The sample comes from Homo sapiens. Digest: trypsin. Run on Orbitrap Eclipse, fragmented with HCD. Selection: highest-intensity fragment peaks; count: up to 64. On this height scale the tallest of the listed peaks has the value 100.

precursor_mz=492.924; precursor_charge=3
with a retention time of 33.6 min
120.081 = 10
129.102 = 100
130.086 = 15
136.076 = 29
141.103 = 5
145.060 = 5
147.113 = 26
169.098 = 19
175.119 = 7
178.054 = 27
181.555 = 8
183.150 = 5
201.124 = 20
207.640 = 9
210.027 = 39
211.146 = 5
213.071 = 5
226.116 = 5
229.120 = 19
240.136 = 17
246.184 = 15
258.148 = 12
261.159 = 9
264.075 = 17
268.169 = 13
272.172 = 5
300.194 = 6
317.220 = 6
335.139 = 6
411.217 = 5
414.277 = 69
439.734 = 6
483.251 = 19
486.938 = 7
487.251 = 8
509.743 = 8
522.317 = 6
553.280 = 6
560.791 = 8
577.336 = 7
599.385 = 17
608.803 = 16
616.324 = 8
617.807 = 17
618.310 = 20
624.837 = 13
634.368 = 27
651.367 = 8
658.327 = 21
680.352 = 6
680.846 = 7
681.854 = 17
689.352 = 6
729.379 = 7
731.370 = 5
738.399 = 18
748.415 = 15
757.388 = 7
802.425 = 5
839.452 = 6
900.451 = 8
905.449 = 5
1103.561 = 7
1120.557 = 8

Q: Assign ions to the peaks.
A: {"y_1-H2O": 129.102, "y_4": 414.277, "imm. Y": 136.076, "y_6": 634.368, "y_1": 147.113, "b_6": 658.327, "a_2": 201.124, "b_2": 229.120, "y_7": 748.415, "y_1-NH3": 130.086, "y_2": 246.184, "y_12++": 624.837, "int PAV": 268.169, "y_4++": 207.640, "y_11": 1120.557, "y_11++": 560.791, "y_12-NH3++": 616.324, "parent-NH3+++": 487.251, "b_7": 729.379, "y_5": 577.336, "y_13-NH3++": 680.846, "y_3-NH3": 300.194, "y_13++": 689.352, "y_3": 317.220, "y_13-H2O++": 680.352, "int NGY": 335.139, "y_8-NH3": 802.425, "y_7-NH3": 731.370}

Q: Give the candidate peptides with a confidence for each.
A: VEKPTCANGYPAVK
How sure: 99%

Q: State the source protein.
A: Mucin-5AC (MUC5AC, P98088), residues 4891 to 4904.

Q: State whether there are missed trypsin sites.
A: None.